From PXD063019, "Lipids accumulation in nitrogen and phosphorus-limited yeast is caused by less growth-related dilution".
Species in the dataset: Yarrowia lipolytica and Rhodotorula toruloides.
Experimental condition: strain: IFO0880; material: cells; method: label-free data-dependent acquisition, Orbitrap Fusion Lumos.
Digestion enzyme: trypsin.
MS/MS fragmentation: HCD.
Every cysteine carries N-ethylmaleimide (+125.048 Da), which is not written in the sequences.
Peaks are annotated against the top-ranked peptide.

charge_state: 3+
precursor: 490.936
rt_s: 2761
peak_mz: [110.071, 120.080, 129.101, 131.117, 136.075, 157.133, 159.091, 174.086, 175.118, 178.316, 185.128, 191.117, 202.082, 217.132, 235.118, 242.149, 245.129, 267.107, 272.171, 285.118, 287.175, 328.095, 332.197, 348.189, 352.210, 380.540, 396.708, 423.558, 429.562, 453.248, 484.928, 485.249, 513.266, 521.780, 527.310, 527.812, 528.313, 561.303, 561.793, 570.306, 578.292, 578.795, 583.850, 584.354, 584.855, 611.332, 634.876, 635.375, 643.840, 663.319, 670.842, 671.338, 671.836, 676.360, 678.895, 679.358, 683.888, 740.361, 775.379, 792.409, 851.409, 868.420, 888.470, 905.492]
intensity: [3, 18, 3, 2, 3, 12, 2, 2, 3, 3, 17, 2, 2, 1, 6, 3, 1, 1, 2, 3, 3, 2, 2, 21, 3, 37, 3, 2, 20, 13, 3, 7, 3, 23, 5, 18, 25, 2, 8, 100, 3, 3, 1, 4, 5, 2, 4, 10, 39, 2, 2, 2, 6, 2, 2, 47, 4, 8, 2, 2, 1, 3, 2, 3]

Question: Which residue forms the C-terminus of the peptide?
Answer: Arginine, i.e. R.

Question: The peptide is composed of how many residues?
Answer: A total of 12 residues.

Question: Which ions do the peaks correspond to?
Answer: y1 +R at 175.12, y2 +P at 272.17, y6 at 792.41, y6^2 at 396.71, y7 +L at 905.49, y7^2 at 453.25, y8^2 +H at 521.78, y9^2 +P at 570.31, y9^3 at 380.54, y10^2 +F at 643.84, y10^3 at 429.56, y11^2 +A at 679.36, b2 +IA at 185.13, b3 +F at 332.20, y5-H2O at 611.33, y6-NH3 at 775.38, y7-NH3 at 888.47, y9-H2O^2 at 561.30, y9-NH3^2 at 561.79, y11-NH3^2 at 670.84, b9-H2O^2 at 513.27, a2 at 157.13, p-H2O^3 at 484.93, int(NS-CO) at 174.09, int(NS) at 202.08, int(FP-CO) at 217.13, int(PH) at 235.12, int(FP) at 245.13, imm. H at 110.07, imm. F at 120.08, imm. Y at 136.08, y11-NH3^2 isotope at 671.34

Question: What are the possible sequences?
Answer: IAFPHLYNSRPR 0.99